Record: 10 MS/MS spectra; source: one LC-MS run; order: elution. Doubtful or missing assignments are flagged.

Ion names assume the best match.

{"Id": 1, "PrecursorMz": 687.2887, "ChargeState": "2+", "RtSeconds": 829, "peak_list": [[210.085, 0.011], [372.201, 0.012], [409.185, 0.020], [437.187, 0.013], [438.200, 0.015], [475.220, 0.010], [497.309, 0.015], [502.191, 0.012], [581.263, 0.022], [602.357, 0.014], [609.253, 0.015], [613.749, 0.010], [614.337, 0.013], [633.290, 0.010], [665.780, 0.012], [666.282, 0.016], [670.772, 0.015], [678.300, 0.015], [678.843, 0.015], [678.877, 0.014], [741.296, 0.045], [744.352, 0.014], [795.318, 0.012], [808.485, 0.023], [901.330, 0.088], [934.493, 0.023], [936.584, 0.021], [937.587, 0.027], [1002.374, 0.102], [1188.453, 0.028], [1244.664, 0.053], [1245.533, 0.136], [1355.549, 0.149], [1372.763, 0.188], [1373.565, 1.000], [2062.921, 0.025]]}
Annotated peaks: 581.263 [y4]; 741.296 [y5 +C[Carbamidomethyl]]; 901.330 [y6 +C[Carbamidomethyl]]; 1002.374 [y7 +T]; 1188.453 [y8 +W]; 372.201 [b3 +KGW]; 633.290 [b5 +TC[Carbamidomethyl]]; 1373.565 [precursor]
Peptide: KGWTC[Carbamidomethyl]C[Carbamidomethyl]YENR (90%)
Cleavages seen: 5 of 9; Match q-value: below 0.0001

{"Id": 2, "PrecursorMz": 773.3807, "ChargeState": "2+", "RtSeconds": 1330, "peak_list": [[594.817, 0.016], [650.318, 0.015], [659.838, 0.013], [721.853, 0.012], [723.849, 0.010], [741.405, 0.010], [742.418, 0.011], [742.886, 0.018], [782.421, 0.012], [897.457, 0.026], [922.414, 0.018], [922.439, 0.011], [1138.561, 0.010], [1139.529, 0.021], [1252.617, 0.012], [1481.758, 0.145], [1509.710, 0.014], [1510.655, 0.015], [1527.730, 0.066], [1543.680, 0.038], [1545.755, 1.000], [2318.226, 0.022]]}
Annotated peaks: 922.414 [y8]; 1139.529 [b11]; 1252.617 [b12 +L]; 1545.755 [precursor]
Peptide: NQGPVKEGDDVLM[Oxidation]K (60%)

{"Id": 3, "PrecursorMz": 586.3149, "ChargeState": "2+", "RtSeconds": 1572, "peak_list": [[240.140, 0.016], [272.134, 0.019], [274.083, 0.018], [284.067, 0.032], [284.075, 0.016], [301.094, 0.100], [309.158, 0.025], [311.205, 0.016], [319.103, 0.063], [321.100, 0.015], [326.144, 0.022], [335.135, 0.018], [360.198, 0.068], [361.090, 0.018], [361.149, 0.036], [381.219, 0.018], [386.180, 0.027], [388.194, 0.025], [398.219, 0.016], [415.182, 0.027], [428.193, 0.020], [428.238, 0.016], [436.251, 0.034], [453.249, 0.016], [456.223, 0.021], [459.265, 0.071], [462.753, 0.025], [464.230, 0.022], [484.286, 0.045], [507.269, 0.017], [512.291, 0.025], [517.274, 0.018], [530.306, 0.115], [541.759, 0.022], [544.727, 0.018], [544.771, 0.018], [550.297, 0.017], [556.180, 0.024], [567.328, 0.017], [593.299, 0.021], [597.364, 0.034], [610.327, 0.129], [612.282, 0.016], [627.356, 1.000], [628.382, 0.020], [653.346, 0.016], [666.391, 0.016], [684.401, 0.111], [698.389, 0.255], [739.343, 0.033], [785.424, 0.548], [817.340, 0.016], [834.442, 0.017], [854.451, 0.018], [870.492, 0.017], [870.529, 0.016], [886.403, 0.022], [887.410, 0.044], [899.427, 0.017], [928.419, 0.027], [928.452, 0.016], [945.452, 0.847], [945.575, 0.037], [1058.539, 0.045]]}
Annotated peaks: 360.198 [y3 +ANR]; 459.265 [y4 +V]; 530.306 [y5 +A]; 627.356 [y6 +P]; 698.389 [y7 +A]; 785.424 [y8 +S]; 945.452 [y9 +C[Carbamidomethyl]]; 1058.539 [y10 +I]; 272.134 [y2-NH3]; 610.327 [y6-NH3]; 928.419 [y9-NH3]; 464.230 [y9-H2O++]; 456.223 [b4-H2O]
Peptide: IIC[Carbamidomethyl]SAPAVANR (99%)
Cleavages seen: 8 of 10; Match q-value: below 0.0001

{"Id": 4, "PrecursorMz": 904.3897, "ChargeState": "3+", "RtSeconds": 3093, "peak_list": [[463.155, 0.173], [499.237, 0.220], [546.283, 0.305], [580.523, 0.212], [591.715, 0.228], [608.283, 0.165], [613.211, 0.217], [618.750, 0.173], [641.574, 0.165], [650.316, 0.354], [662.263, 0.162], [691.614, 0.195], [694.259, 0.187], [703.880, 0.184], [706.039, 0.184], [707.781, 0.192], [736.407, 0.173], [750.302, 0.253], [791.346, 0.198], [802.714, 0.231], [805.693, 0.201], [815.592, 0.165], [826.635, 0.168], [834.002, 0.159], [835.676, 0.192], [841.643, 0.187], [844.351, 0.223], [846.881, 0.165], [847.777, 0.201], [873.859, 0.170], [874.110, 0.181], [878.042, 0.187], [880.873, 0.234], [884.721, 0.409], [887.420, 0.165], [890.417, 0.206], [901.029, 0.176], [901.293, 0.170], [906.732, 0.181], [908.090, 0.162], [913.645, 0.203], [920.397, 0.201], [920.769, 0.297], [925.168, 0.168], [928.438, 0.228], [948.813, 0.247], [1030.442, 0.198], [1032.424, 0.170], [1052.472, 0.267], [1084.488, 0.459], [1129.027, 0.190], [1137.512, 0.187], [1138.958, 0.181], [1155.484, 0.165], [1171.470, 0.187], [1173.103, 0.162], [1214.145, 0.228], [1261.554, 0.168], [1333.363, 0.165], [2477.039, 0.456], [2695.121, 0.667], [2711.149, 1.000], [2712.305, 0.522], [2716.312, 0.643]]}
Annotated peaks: 650.316 [y5]; 499.237 [y8++ +SLM[Oxidation]]; 1084.488 [y9 +S]; 2477.039 [y21]; 750.302 [b13++]; 618.750 [b10-H2O++]; 662.263 [b11-H2O++]; 2711.149 [precursor]
Peptide: SFGLYQHC[Carbamidomethyl]C[Carbamidomethyl]TSGTQSSLM[Oxidation]LETC[Carbamidomethyl]K (60%)

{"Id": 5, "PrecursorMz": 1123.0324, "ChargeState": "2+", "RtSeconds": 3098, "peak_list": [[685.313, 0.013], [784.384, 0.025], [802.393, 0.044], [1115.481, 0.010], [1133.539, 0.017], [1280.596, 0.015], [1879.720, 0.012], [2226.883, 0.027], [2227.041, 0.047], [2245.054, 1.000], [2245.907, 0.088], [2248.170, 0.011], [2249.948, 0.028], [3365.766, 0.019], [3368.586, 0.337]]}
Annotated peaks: 1133.539 [y10]; 1280.596 [y11 +F]; 802.393 [b9]; 685.313 [b8-H2O]; 784.384 [b9-H2O]; 2245.054 [precursor]
Peptide: GTGEVTGTVYFEQQNETSAVK (60%)

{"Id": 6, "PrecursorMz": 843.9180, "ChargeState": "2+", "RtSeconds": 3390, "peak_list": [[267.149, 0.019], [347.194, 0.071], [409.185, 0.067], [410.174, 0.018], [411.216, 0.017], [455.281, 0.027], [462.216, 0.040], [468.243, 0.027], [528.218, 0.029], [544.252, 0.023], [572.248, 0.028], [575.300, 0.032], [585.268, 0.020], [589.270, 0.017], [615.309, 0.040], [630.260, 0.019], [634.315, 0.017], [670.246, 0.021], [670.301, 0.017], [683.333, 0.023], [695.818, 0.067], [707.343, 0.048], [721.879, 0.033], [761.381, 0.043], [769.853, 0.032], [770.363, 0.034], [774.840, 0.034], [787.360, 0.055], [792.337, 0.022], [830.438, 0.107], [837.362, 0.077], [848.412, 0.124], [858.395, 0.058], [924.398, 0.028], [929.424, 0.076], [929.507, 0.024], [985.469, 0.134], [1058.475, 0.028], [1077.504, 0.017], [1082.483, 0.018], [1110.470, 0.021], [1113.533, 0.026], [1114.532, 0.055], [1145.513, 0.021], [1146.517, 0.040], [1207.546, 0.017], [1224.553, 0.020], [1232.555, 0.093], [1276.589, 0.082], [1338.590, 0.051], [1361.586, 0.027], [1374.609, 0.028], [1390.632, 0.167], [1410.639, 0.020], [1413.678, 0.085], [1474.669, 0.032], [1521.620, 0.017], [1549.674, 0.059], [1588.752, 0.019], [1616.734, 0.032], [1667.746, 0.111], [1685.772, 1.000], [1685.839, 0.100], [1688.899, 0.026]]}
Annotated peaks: 411.216 [y3 +TYK]; 468.243 [y4 +G]; 615.309 [y5 +F]; 787.360 [y7 +GD]; 858.395 [y8 +A]; 929.424 [y9 +A]; 1058.475 [y10 +E]; 1145.513 [y11 +S]; 1232.555 [y12 +S]; 1361.586 [y13 +E]; 1474.669 [y14 +I]; 455.281 [b4]; 1276.589 [b13]
Peptide: VLIESSEAAGDFGTYK (99%)
Cleavages seen: 11 of 15; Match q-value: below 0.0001
Likely co-fragmented peptide: FFNYQHSWIDAEK (2+), giving 347.194 [y3]; 409.185 [b3]; 462.216 [y4]; 572.248 [b4]; 575.300 [y5]; 761.381 [y6]; 837.362 [b6]; 848.412 [y7]; 924.398 [b7]; 985.469 [y8]; 1110.470 [b8]; 1113.533 [y9]; 1338.590 [b10]; 1390.632 [y11]

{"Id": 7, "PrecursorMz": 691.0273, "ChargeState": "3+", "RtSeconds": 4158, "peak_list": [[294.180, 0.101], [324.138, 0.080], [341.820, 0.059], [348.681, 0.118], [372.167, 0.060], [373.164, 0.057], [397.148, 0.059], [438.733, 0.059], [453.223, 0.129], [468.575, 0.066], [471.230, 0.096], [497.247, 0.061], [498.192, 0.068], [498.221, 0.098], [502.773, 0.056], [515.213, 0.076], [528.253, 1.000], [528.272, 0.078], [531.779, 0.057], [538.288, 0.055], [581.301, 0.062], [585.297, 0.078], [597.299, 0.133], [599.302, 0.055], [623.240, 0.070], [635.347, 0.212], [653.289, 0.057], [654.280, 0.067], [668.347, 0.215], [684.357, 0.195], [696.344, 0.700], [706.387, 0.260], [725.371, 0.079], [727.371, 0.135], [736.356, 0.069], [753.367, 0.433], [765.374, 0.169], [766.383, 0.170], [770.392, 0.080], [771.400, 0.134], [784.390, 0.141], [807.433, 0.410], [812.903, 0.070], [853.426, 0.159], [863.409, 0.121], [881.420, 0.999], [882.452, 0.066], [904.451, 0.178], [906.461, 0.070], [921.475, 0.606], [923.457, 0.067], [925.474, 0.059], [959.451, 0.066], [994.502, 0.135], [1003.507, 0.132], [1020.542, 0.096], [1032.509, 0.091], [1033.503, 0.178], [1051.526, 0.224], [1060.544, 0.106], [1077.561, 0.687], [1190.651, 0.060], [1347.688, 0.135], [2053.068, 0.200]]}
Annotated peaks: 294.180 [y2 +FK]; 635.347 [y5 +NNI]; 706.387 [y6 +A]; 807.433 [y7 +T]; 921.475 [y8 +N]; 1020.542 [y9 +V]; 1077.561 [y10 +G]; 1190.651 [y11 +L]; 372.167 [b3 +HFS]; 471.230 [b4 +V]; 528.253 [b5 +G]; 696.344 [b7 +PA]; 753.367 [b8 +G]; 881.420 [b9 +Q]; 994.502 [b10 +L]; 1051.526 [b11 +G]; 904.451 [y8-NH3]; 1003.507 [y9-NH3]; 1060.544 [y10-NH3]; 453.223 [b4-H2O]; 863.409 [b9-H2O]; 1347.688 [b14-H2O]; 668.347 [a7]; 725.371 [a8]; 853.426 [a9]
Peptide: HFSVGPAGQLGVNTANNIFK (99%)
Cleavages seen: 13 of 19; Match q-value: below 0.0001

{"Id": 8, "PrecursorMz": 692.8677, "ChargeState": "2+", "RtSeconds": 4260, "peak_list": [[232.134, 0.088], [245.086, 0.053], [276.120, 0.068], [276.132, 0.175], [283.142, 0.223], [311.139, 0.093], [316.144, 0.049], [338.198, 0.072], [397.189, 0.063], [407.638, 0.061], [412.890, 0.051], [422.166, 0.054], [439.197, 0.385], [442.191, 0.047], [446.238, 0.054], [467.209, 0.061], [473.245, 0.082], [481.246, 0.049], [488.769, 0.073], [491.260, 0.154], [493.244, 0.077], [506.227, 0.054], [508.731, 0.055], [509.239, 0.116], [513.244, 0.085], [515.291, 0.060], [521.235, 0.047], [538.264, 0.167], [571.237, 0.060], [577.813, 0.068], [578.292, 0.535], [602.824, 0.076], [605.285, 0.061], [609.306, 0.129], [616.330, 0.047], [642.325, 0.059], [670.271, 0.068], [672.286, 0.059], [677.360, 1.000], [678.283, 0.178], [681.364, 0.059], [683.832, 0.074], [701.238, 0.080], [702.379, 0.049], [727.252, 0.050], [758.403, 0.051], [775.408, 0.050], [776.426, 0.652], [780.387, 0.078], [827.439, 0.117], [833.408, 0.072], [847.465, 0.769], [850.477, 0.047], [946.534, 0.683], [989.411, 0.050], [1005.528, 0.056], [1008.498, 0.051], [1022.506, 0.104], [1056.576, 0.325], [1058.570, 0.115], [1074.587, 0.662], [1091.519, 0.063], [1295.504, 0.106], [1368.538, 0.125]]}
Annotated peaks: 491.260 [y4]; 578.292 [y5 +S]; 677.360 [y6 +V]; 776.426 [y7 +V]; 847.465 [y8 +A]; 946.534 [y9 +V]; 1074.587 [y10 +Q]; 311.139 [b2 +YF]; 439.197 [b3 +Q]; 538.264 [b4 +V]; 609.306 [b5 +A]; 473.245 [y4-H2O]; 1056.576 [y10-H2O]; 602.824 [y11-NH3++]; 422.166 [b3-NH3]; 521.235 [b4-NH3]; 283.142 [a2]; 276.132 [internal FQ]; 446.238 [internal FQVA]
Peptide: YFQVAVVSWGTK (99%)
Cleavages seen: 7 of 11; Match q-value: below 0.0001

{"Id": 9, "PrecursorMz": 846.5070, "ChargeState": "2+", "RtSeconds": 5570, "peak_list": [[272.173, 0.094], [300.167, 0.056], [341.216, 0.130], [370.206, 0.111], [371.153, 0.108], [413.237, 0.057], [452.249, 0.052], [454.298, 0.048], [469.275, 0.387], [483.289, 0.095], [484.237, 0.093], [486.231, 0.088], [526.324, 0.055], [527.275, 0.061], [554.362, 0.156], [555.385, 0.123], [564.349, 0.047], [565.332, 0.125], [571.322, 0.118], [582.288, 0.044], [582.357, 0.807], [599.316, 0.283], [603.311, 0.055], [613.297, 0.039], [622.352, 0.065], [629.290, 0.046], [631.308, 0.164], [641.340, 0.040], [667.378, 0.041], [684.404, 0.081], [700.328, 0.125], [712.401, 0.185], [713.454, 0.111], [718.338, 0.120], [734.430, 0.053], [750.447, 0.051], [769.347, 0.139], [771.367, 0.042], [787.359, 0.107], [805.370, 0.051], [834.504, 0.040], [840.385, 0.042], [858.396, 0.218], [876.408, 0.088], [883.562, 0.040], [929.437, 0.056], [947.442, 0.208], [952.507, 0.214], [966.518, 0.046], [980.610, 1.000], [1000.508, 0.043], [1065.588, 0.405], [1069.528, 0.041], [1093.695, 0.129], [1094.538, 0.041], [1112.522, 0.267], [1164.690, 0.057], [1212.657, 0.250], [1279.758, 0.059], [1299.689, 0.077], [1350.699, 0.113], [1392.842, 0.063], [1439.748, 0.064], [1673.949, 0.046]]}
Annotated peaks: 555.385 [y5]; 713.454 [y7 +GT]; 883.562 [y9 +AV]; 980.610 [y10 +P]; 1093.695 [y11 +L]; 1279.758 [y13 +DA]; 1392.842 [y14 +L]; 300.167 [b2 +WI]; 599.316 [b5 +LDA]; 712.401 [b6 +L]; 272.173 [a2]; 571.322 [a5]; 684.404 [a6]; 413.237 [internal ILDA]
Peptide: WILDALPAVGTPVIVK (90%)
Cleavages seen: 7 of 15; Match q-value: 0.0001

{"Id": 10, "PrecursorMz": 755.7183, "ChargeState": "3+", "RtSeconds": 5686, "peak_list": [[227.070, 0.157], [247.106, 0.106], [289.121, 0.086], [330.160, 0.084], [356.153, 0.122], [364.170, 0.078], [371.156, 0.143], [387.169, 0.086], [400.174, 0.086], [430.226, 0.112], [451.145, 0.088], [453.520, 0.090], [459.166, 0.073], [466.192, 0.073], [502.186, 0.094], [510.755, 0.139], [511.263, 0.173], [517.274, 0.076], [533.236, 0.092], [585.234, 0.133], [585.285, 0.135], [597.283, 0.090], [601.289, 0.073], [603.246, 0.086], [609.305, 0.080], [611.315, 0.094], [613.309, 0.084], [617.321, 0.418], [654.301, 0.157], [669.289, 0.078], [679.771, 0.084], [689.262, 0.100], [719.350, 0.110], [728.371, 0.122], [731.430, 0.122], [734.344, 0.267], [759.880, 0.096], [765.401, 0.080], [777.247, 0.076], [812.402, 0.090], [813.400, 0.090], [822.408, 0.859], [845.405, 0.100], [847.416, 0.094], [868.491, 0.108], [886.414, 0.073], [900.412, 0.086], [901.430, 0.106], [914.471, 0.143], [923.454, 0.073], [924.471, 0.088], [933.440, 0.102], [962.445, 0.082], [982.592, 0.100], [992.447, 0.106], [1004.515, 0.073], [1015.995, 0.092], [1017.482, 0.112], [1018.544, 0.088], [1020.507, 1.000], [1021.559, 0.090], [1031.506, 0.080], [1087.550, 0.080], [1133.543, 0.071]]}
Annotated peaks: 517.274 [y4]; 765.401 [y6 +FT]; 822.408 [y7 +G]; 923.454 [y8 +T]; 1020.507 [y9 +P]; 510.755 [y9++]; 734.344 [b7]; 847.416 [b8 +L]; 962.445 [b9 +D]; 601.289 [y5-NH3]; 371.156 [b4-H2O]; 603.246 [b6-H2O]
Peptide: TDATMTILDIGIPTGFTVENR (90%)
Cleavages seen: 8 of 20; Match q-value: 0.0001

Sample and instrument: Digestion: trypsin. Spectra were acquired on timsTOF Pro.